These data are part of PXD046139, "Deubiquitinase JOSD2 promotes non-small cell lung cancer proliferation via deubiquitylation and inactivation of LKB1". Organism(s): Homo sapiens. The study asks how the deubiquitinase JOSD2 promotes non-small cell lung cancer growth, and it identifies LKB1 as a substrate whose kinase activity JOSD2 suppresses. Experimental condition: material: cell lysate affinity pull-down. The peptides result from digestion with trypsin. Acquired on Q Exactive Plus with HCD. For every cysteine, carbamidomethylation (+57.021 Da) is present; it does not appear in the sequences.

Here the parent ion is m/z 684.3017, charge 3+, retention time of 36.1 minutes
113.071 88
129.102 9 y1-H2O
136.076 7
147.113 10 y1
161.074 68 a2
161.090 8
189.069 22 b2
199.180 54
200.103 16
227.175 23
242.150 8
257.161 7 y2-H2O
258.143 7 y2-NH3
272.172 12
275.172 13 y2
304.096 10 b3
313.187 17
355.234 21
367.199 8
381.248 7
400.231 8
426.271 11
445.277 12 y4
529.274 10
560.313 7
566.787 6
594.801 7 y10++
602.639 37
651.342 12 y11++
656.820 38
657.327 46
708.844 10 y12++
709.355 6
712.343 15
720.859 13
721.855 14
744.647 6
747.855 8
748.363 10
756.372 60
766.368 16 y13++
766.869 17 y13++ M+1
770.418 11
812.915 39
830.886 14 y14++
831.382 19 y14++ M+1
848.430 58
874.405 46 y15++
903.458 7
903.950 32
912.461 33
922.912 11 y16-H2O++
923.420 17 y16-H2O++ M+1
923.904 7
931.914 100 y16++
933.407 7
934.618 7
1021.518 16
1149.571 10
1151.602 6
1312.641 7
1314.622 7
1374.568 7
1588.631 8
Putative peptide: GMDSEDDLRDEVEDAVQK
Assignment confidence: 0.99
Theoretical neutral mass: 2049.8797 Da
Precursor error: +1.7 ppm
Backbone bonds with an ion: 10 of 17
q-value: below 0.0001
Protein match: OTU domain-containing protein 3 (OTUD3, Q5T2D3)
Protein positions: 221-238
Neutral mass: 2049.883 Da
Stretches of unproven order: G1-M2, R9-D14, A15-V16